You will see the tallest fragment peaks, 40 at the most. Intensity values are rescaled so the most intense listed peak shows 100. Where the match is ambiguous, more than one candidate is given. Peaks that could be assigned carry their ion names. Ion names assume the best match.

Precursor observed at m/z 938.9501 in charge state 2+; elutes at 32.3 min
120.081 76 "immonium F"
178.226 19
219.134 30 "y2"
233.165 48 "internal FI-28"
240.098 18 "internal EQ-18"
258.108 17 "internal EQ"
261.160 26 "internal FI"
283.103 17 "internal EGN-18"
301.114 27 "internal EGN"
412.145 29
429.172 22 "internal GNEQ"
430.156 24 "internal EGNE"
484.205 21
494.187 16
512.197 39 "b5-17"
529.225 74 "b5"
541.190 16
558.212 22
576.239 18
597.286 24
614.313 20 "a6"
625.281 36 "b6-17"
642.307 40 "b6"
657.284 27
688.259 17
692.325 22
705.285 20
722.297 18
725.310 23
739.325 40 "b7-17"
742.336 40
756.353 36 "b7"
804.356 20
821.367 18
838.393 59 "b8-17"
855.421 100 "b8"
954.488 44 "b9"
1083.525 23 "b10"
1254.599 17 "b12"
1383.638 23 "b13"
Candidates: {"LGEDNINVVEGNEQFIS": 0.99}
Modifications: none
Elemental formula: C80H125N21O31
Matched intensity: 70%
Backbone bonds with an ion: 9 of 16
From protein: Serine protease 1 (PRSS1, P00760)
Protein positions: 73-89
Precursor neutral mass: 1875.886 Da

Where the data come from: Derived from Homo sapiens. The sample: material: ErbB2 immunoprecipitate, gel band. Proteolysis was carried out with trypsin. The instrument in this experiment was Orbitrap Fusion; ions were fragmented by HCD.